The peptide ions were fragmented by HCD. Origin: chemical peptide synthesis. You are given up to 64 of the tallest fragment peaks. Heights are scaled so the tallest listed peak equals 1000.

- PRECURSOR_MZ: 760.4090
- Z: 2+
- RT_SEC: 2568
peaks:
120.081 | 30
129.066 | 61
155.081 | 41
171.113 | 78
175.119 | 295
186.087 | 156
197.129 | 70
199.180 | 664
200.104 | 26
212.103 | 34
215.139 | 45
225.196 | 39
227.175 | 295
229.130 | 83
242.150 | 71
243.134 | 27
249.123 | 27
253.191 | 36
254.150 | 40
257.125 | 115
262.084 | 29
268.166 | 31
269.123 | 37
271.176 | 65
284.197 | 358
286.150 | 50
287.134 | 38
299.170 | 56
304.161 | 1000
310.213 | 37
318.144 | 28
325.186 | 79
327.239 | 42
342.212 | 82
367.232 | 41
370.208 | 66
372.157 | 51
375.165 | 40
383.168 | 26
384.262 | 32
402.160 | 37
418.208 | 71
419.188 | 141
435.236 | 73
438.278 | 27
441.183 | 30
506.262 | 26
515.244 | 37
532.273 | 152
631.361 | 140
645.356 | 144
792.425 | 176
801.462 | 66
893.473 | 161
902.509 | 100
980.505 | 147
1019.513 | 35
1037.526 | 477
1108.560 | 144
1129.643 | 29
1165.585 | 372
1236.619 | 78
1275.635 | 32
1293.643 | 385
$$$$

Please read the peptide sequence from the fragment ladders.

Precursor m/z 760.4090 at 2+ works out to 1518.803 Da neutral mass.

From the C-terminus, the y series, with water plus one proton (19.018) as its origin:
y1 175.119: +156.101 = R
y2 304.161: +129.042 = E
y3 419.188: +115.027 = D
y4 532.273: +113.085 = L/I
y5 645.356: +113.083 = L/I
y6 792.425: +147.069 = F
y7 893.473: +101.048 = T
y8 980.505: +87.032 = S
y9 1037.526: +57.021 = G
y10 1108.560: +71.034 = A
y11 1165.585: +57.025 = G
y12 1236.619: +71.034 = A
y13 1293.643: +57.024 = G
Intact peptide (MH+) less the final y ion: 226.17 = tentatively L/I + L/I

b series | from N-terminus | start H+ (1.007):
b2 227.175: +226.168 = tentatively L/I + L/I
b3 284.197: +57.022 = G

Partial sequence: [gap 226.168]GAGAGSTFLLDER. L is written for L/I.

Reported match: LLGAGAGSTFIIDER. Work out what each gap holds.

LL accounts for the 226.168 gap (calc. 226.168).
Peptide mass: 1518.804 Da (calculated).

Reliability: 0.99
Fragment matches: y1 (175.12), y2 (304.16), y3 (419.19), y4 (532.27), y5 (645.36), y6 (792.43), y7 (893.47), y8 (980.51), y9 (1037.53), y10 (1108.56), y11 (1165.59), y12 (1236.62), y13 (1293.64), b2 (227.18), b3 (284.20), y2-H2O (286.15), y2-NH3 (287.13), y3-NH3 (402.16), y4-NH3 (515.24), y9-H2O (1019.51), y13-H2O (1275.64), a2 (199.18), internal GA (129.07), internal LG (171.11), internal GAG (186.09), internal AGA (200.10), internal LGA (242.15), internal TF (249.12), internal GAGA (257.13), internal LGAG (299.17), F immonium (120.08)